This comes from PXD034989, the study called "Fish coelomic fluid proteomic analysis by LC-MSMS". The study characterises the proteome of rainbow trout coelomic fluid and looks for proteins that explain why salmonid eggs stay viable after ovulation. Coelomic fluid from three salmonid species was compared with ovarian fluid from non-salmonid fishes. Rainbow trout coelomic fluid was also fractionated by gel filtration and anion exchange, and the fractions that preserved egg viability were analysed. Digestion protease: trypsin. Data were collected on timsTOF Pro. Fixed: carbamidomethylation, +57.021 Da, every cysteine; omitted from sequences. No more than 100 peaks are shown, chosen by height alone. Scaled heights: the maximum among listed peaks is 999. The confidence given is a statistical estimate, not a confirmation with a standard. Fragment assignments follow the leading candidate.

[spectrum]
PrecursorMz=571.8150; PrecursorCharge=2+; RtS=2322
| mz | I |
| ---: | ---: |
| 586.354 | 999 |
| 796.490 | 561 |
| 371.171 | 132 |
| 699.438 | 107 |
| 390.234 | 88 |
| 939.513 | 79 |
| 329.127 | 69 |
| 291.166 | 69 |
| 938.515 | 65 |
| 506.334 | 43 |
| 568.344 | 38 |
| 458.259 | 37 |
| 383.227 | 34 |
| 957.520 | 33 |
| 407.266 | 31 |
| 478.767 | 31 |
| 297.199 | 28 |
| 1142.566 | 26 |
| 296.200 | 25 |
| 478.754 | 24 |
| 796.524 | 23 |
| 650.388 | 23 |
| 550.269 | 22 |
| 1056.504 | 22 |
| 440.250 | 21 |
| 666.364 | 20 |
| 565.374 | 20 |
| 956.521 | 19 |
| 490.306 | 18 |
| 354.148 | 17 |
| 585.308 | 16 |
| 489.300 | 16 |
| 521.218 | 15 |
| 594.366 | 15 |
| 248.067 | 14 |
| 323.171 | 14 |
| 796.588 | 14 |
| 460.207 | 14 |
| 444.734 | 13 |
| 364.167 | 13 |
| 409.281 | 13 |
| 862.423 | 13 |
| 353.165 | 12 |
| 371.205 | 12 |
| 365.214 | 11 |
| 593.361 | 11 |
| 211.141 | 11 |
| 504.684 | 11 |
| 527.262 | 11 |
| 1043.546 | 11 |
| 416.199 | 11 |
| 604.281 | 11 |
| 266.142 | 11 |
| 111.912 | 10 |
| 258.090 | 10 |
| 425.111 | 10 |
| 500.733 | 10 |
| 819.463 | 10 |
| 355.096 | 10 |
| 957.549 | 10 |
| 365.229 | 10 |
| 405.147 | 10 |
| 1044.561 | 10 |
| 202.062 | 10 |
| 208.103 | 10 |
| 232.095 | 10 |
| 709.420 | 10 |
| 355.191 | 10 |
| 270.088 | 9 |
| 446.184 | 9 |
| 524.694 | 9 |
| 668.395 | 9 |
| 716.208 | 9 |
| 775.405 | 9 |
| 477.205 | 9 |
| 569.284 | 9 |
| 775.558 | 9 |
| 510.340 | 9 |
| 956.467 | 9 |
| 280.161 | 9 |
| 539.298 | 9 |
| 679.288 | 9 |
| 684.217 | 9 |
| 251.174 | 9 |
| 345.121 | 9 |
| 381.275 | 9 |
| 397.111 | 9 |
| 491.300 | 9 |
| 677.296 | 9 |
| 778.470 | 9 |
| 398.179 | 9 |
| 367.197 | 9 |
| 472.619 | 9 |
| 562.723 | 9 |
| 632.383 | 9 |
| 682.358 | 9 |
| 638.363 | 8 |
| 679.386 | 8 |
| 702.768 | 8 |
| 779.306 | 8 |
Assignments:
586.354  y6
796.490  y8
371.171  CPI internal
699.438  y7
390.234  y4
329.127  b3-H2O
291.166  y3
938.515  y9-H2O
506.334  PIPVV internal
568.344  y6-H2O
383.227  PVVS internal
407.266  PIPV internal
478.767  y9++
440.250  PVVSG internal
956.521  y9
489.300  y5
248.067  SC internal
409.281  IPVV internal
593.361  PIPVVS internal
1043.546  y10
258.090  CP internal
345.121  SCP internal
Ranked matches: {"VSCPIPVVSGK": "99%"}
Modifications: only the fixed ones | Theoretical neutral mass: 1141.6165 Da | Mass error: -0.9 ppm | Explained intensity: 69% | Bonds covered: 8 of 10 | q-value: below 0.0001 | Neutral mass: 1141.615 Da | Residues the ladder does not order: S9-K11